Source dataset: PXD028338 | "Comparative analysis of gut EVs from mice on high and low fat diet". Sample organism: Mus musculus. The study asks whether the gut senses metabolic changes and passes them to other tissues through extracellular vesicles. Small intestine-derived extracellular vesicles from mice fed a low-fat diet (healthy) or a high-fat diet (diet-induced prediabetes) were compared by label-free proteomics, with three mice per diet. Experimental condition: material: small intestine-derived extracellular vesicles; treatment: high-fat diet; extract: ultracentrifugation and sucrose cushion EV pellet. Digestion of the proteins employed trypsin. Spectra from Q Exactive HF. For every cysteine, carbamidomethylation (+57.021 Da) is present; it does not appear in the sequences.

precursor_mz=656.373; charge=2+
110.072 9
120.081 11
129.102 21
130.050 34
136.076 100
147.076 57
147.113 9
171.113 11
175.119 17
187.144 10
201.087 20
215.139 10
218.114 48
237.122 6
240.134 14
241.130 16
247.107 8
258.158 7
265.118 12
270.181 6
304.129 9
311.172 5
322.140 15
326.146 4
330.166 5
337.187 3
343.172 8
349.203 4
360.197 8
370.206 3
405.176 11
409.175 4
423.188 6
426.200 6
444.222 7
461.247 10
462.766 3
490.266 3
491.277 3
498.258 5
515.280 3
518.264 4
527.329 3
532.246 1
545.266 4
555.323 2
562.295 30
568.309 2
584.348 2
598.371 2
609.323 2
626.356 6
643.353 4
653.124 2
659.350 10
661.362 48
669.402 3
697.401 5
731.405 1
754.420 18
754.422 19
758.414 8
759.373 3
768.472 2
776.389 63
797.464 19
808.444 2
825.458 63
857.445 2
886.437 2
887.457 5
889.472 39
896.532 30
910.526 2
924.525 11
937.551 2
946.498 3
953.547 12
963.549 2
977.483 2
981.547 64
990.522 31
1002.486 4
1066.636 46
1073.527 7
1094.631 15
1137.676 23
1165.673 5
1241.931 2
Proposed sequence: TRPTVAAGAVGLAQ - 99%
Monoisotopic mass: 1310.7306 Da
Bonds covered: 10 of 13
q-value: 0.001
Specificity: one end was not made by the enzyme
Assigned peaks: {"y1": 147.076, "y2": 218.114, "b2": 258.158, "b5": 555.323, "b6": 626.356, "b7": 697.401, "b7(2+)": 349.203, "b8": 754.420, "b9": 825.458, "b10": 924.525, "b10(2+)": 462.766, "b11": 981.547, "b11(2+)": 491.277, "b12": 1094.631, "b13": 1165.673, "y1-NH3": 130.050, "y2-NH3": 201.087, "y4-H2O": 370.206, "b2-NH3": 241.130, "a5": 527.329, "a6": 598.371, "a7": 669.402, "a9": 797.464, "a10": 896.532, "a11": 953.547, "a12": 1066.636, "a13": 1137.676, "internal-VGL": 270.181}